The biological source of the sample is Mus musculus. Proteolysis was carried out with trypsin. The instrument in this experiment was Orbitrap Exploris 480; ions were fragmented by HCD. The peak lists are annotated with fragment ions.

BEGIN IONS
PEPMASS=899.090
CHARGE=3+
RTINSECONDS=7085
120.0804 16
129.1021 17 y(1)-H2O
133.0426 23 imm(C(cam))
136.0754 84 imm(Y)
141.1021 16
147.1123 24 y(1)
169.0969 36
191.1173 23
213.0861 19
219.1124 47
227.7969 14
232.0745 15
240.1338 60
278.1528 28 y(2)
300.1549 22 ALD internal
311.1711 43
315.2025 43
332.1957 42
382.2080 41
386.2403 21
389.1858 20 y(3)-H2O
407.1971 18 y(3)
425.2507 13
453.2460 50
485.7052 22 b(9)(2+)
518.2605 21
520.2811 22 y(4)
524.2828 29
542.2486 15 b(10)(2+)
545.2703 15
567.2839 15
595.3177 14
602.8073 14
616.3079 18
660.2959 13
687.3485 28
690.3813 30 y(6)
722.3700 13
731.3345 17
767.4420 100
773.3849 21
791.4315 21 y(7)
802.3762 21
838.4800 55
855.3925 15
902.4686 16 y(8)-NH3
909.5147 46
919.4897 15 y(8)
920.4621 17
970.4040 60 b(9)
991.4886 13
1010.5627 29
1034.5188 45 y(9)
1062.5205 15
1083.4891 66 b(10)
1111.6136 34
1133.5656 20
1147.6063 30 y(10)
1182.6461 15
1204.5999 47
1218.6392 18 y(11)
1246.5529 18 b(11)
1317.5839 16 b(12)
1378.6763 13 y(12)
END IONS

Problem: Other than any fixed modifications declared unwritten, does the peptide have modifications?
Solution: Yes. The peptide carries the following: carbamidomethylation on C7 and carbamidomethylation on C13.

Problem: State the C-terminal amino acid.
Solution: Lysine, symbol K.

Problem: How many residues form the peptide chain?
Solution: 24 residues in total.

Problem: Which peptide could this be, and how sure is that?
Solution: TATNGHC[+57.0215]IDIYAC[+57.0215]ALDQTGLLEMK
Match confidence: 99%
Apparently also in the isolation window: AFLADPSAFAAAAPAAAATTAAPAAAAAPAK, 3+, precursor 899.47. Ions: b(2) 219.1124, y(3) 315.2025, b(3) 332.1957, y(4) 386.2403, b(5) 518.2605, y(9) 767.4420, b(8) 773.3849, y(10) 838.4800, y(11) 909.5147, b(10) 991.4886, y(12) 1010.5627, b(11) 1062.5205, y(13) 1111.6136, b(12) 1133.5656, y(14) 1182.6461, b(13) 1204.5999